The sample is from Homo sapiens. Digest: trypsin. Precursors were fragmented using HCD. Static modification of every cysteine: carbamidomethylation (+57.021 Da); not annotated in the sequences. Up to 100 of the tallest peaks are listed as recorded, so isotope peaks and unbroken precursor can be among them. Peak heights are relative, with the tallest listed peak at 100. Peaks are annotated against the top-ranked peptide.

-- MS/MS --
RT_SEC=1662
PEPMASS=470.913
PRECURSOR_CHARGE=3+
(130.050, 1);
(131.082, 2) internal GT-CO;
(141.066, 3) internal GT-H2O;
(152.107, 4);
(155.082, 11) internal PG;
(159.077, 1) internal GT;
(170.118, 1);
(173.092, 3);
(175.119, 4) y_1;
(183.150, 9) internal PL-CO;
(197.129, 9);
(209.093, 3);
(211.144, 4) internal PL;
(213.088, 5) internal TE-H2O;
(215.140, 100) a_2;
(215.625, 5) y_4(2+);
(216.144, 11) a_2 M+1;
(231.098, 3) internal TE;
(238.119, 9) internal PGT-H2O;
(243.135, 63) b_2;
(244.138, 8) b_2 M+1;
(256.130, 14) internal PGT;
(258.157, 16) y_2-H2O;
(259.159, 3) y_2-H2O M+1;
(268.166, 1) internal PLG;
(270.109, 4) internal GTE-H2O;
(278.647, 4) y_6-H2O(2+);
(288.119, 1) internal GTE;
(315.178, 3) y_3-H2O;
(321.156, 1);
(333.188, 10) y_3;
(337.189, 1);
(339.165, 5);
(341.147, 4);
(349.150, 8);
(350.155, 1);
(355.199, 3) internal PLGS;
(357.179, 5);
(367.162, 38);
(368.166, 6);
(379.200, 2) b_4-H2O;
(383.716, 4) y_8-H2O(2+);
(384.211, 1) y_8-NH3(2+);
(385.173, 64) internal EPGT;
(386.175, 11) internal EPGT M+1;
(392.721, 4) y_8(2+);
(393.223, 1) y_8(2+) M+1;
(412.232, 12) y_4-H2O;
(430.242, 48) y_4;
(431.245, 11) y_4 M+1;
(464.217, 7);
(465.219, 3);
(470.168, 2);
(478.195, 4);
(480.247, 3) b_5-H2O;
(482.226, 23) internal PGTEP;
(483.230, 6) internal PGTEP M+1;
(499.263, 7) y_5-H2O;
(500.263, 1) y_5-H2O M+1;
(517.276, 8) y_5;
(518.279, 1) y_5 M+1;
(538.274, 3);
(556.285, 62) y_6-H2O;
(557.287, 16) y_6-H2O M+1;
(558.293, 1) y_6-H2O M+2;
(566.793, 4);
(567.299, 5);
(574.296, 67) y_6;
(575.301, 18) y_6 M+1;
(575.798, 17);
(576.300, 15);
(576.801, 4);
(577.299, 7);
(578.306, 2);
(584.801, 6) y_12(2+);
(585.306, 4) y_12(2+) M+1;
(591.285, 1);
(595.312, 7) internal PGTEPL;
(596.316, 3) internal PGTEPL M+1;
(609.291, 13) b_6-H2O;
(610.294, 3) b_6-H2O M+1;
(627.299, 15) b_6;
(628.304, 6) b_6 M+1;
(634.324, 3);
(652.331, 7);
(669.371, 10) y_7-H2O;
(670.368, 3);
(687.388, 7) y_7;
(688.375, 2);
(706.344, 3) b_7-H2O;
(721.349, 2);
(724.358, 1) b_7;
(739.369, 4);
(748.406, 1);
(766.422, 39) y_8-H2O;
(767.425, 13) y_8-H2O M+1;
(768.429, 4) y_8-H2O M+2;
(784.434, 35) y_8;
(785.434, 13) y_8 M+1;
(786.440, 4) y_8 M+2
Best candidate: LEPGTEPLGSPGTR (near certain)
Mods: none
Chemical formula: C60H99N17O22
Monoisotopic mass: 1409.7151 Da
Share of listed intensity explained: 82%
Bonds covered: 8 of 13
Protein's organism: Homo sapiens
Neutral mass: 1409.717 Da